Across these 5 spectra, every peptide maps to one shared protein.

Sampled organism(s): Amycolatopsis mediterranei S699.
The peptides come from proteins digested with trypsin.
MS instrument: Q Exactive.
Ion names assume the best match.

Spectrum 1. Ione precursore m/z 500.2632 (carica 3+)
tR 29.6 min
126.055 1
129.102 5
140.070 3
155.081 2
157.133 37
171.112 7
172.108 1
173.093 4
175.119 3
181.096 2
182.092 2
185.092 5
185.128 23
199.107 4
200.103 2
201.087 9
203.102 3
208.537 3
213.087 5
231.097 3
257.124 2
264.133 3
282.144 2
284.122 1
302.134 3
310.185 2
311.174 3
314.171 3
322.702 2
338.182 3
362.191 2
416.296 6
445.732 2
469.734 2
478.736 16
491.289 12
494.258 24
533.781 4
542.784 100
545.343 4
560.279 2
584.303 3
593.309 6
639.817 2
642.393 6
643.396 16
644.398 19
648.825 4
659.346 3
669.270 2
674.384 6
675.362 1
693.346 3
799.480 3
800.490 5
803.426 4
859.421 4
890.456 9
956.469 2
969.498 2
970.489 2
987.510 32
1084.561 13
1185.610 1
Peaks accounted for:
- y1-H2O, 129.102
- a2, 157.133
- TP-CO internal, 171.112
- AE-CO internal, 173.093
- TP-H2O internal, 181.096
- PS internal, 185.092
- b2, 185.128
- TP internal, 199.107
- AE internal, 201.087
- ET-CO internal, 203.102
- ET-H2O internal, 213.087
- ET internal, 231.097
- PPS-H2O internal, 264.133
- PPS internal, 282.144
- AET-H2O internal, 284.122
- AET internal, 302.134
- b3, 314.171
- y3, 416.296
- y7^2, 445.732
- y8^2, 494.258
- y9-H2O^2, 533.781
- y9^2, 542.784
- y4, 545.343
- y10-H2O^2, 584.303
- y10^2, 593.309
- y11-H2O^2, 648.825
- PPSEEE internal, 669.270
- y5, 674.384
- y12^2, 693.346
- y6, 803.426
- y7, 890.456
- y8-H2O, 969.498
- y8-NH3, 970.489
- y8, 987.510
- y9, 1084.561
- y10, 1185.610
Suggested sequence: LAETPPSEEELRK
Confidence in the match: 99%

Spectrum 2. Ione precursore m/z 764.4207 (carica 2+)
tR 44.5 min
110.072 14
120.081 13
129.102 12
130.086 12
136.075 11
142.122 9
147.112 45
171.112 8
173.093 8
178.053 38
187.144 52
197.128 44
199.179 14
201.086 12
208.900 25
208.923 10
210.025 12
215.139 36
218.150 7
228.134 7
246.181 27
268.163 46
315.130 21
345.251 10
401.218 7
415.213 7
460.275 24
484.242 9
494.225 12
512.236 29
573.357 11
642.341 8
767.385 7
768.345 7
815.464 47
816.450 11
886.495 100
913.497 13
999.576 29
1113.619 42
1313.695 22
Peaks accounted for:
- y1-H2O, 129.102
- y1-NH3, 130.086
- y1, 147.112
- TA internal, 173.093
- a2, 187.144
- b2-H2O, 197.128
- AE internal, 201.086
- b2, 215.139
- NL internal, 228.134
- y2, 246.181
- b3-H2O, 268.163
- AEN internal, 315.130
- y3, 345.251
- b4, 415.213
- y4, 460.275
- b5-NH3, 512.236
- y5, 573.357
- b6, 642.341
- y7, 815.464
- y8, 886.495
- y9, 999.576
- y10, 1113.619
- y12, 1313.695
Suggested sequence: LTAENLANQIDVVK
Confidence in the match: 99%

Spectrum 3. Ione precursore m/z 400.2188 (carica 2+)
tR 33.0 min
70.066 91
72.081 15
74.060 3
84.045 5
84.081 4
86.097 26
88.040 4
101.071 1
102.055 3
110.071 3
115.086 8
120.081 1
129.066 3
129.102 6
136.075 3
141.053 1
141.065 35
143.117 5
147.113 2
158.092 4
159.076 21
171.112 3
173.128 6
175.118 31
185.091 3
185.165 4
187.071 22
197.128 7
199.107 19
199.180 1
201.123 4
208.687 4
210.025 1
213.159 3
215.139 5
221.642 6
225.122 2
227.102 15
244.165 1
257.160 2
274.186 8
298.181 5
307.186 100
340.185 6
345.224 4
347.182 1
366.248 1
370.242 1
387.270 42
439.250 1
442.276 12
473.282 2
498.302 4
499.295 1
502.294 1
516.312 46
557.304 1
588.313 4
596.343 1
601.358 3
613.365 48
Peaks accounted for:
- immonium P, 70.066
- immonium V, 72.081
- immonium E-H2O, 84.045
- immonium L/I, 86.097
- immonium D, 88.040
- immonium E, 102.055
- y1-NH3, 158.092
- a2, 159.076
- y1, 175.118
- LV-CO internal, 185.165
- b2, 187.071
- PE-CO internal, 199.107
- LV internal, 213.159
- PE internal, 227.102
- y2-NH3, 257.160
- y2, 274.186
- y5-H2O^2, 298.181
- y5^2, 307.186
- PEL internal, 340.185
- y3-NH3, 370.242
- y3, 387.270
- y4-H2O, 498.302
- y4, 516.312
- y5-NH3, 596.343
- y5, 613.365
Suggested sequence: ADPELVR
Confidence in the match: 99%

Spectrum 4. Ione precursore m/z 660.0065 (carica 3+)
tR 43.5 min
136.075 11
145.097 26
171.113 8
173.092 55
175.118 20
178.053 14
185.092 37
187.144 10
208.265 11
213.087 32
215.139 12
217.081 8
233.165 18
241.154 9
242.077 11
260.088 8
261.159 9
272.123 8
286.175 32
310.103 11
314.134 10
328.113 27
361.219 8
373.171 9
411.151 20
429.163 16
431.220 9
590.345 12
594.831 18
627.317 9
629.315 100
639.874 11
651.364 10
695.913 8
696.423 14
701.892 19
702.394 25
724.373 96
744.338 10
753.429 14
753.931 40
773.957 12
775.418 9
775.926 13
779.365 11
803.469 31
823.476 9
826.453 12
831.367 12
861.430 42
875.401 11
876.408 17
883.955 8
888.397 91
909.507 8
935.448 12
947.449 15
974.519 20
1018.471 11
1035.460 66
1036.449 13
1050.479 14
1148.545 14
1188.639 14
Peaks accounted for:
- y1, 175.118
- a2, 185.092
- b2, 213.087
- b3-H2O, 310.103
- PDT internal, 314.134
- b3, 328.113
- y3, 361.219
- b4-H2O, 411.151
- b4, 429.163
- y7^2, 431.220
- y10^2, 594.831
- y5, 627.317
- y11^2, 651.364
- y12^2, 701.892
- y12^2 isotope, 702.394
- y6, 724.373
- y13^2, 775.418
- y13^2 isotope, 775.926
- y7, 861.430
- y8, 974.519
- y10, 1188.639
Suggested sequence: DPDTFTITLIHPHEVSR
Confidence in the match: 99%

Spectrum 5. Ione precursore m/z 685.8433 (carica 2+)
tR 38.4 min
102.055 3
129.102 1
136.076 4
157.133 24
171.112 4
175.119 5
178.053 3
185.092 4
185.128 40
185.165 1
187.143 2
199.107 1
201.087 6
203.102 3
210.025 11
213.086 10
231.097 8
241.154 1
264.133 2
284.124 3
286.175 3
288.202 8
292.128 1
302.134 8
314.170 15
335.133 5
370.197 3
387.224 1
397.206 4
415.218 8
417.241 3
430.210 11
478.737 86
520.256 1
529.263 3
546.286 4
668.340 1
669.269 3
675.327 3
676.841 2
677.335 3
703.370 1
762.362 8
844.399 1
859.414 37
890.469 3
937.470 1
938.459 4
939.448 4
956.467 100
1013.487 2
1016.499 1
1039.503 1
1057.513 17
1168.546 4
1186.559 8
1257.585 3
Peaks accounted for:
- immonium E, 102.055
- a2, 157.133
- TP-CO internal, 171.112
- y1, 175.119
- PS internal, 185.092
- b2, 185.128
- TP internal, 199.107
- AE internal, 201.087
- ET-CO internal, 203.102
- ET-H2O internal, 213.086
- ET internal, 231.097
- AET-H2O internal, 284.124
- a3, 286.175
- y2, 288.202
- AET internal, 302.134
- b3, 314.170
- a4, 387.224
- b4-H2O, 397.206
- b4, 415.218
- y3, 417.241
- y7^2, 430.210
- y8^2, 478.737
- y9-H2O^2, 520.256
- y9^2, 529.263
- y4, 546.286
- PPSEEE internal, 669.269
- y5, 675.327
- p-H2O^2, 676.841
- p-NH3^2, 677.335
- y6, 762.362
- y7, 859.414
- y8-H2O, 938.459
- y8-NH3, 939.448
- y8, 956.467
- y9-H2O, 1039.503
- y9, 1057.513
- y10-H2O, 1168.546
- y10, 1186.559
- y11, 1257.585
Suggested sequence: LAETPPSEEELR
Confidence in the match: 99%

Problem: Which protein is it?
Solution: Peptidase M16 (RAM_05840, A0A9R0U6M0).

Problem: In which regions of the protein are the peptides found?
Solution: ADPELVR (2-8), LTAENLANQIDVVK (115-128), DPDTFTITLIHPHEVSR (310-326), LAETPPSEEELR (340-351), LAETPPSEEELRK (340-352).

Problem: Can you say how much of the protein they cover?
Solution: 51 of the 430 residues, or 12%.